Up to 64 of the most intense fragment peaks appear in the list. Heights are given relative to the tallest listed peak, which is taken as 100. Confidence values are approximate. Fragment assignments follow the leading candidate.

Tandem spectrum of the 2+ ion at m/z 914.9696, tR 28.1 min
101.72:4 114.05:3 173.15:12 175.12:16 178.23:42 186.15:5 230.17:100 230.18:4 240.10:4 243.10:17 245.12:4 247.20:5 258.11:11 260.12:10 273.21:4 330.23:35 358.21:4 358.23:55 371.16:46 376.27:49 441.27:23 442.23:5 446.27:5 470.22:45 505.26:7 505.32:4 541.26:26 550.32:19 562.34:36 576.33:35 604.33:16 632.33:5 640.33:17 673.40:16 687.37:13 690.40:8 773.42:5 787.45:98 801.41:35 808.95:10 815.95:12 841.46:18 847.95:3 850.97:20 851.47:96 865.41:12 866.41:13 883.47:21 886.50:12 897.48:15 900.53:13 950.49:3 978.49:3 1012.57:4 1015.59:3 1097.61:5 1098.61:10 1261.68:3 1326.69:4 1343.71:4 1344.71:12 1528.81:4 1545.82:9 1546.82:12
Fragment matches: [(376.27, "y1 +K[TMT6plex]"), (505.32, "y2 +E"), (562.34, "y3 +G"), (690.40, "y4 +Q"), (787.45, "y5 +P"), (900.53, "y6 +L"), (358.23, "b1 +[TMT6plex]-Q"), (505.26, "b2 +M[Oxidation]"), (1097.61, "y8-CH4SO"), (441.27, "b2-CH4SO"), (604.33, "b3-CH4SO"), (865.41, "b5-CH4SO"), (978.49, "b6-CH4SO"), (330.23, "a1"), (640.33, "a3"), (230.17, "cleaved tag"), (866.41, "b5-CH4SO isotope")]
ID: [TMT6plex]-QM[Oxidation]YM[Oxidation]NLPQGEK[TMT6plex] - near certain
PTMs: a TMT 6/10/11-plex tag on the N-terminus, oxidation on M2, oxidation on M4 and a TMT 6/10/11-plex tag on K11 | Molecular formula: C73[13C]8H131N17[15N]2O24S2 | Intensity explained: 42% | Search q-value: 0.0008 | Residues the ladder does not order: Y3-N5

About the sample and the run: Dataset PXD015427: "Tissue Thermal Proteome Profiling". Sample origin: Rattus norvegicus. Proteolysis: trypsin. Spectra were recorded on Q Exactive using HCD fragmentation.